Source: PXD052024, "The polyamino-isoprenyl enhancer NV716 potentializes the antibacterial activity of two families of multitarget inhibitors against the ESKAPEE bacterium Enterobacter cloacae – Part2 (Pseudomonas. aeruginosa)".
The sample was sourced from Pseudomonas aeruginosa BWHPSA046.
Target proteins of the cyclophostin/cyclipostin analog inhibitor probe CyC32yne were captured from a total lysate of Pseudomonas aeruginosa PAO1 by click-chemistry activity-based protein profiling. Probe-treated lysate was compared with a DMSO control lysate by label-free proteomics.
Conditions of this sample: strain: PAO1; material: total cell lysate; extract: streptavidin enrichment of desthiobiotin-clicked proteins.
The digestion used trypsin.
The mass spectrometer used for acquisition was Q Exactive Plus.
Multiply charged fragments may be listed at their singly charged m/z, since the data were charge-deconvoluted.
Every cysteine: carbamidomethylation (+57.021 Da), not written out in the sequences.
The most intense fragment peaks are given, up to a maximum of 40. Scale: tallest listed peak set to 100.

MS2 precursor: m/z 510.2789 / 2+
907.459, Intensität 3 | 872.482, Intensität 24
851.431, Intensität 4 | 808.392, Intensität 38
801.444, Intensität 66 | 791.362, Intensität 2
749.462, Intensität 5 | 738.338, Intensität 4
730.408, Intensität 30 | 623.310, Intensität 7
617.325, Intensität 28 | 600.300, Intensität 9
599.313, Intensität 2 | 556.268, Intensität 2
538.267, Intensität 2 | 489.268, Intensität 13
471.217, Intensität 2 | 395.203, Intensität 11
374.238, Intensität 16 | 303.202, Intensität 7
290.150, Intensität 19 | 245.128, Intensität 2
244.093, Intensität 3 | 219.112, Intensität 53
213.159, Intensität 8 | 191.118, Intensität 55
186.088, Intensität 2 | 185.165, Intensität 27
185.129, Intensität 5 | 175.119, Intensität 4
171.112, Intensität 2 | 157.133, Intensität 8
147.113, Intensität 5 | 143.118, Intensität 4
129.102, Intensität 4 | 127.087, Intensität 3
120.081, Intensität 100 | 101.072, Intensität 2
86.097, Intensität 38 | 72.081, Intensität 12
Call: FAALQDAGVK
Conf.: very high, 99%
Lower-ranked matches: none in contention
Modifications: none
Elemental formula: C46H74N12O14
Monoisotopic mass: 1018.5447 Da
Precursor mass error: -1.5 ppm
Intensity explained: 79%
Bond coverage: 8 of 9
Protein: Succinate--CoA ligase [ADP-forming] subunit alpha (sucD, Q51567)
Measured neutral mass: 1018.543 Da
Annotated peaks:
907.459, Intensität 3 ? | 872.482, Intensität 24 y9
851.431, Intensität 4 ? | 808.392, Intensität 38 ?
801.444, Intensität 66 y8 | 791.362, Intensität 2 ?
749.462, Intensität 5 ? | 738.338, Intensität 4 ?
730.408, Intensität 30 y7 | 623.310, Intensität 7 ?
617.325, Intensität 28 y6 | 600.300, Intensität 9 y6-NH3
599.313, Intensität 2 y6-H2O | 556.268, Intensität 2 ?
538.267, Intensität 2 ? | 489.268, Intensität 13 y5
471.217, Intensität 2 ? | 395.203, Intensität 11 ?
374.238, Intensität 16 y4 | 303.202, Intensität 7 y3
290.150, Intensität 19 b3 | 245.128, Intensität 2 ?
244.093, Intensität 3 internal QD | 219.112, Intensität 53 b2
213.159, Intensität 8 ? | 191.118, Intensität 55 a2
186.088, Intensität 2 ? | 185.165, Intensität 27 ?
185.129, Intensität 5 internal AL | 175.119, Intensität 4 ?
171.112, Intensität 2 ? | 157.133, Intensität 8 internal AL-CO
147.113, Intensität 5 y1 | 143.118, Intensität 4 ?
129.102, Intensität 4 y1-H2O | 127.087, Intensität 3 ?
120.081, Intensität 100 F immonium | 101.072, Intensität 2 Q immonium
86.097, Intensität 38 L/I immonium | 72.081, Intensität 12 V immonium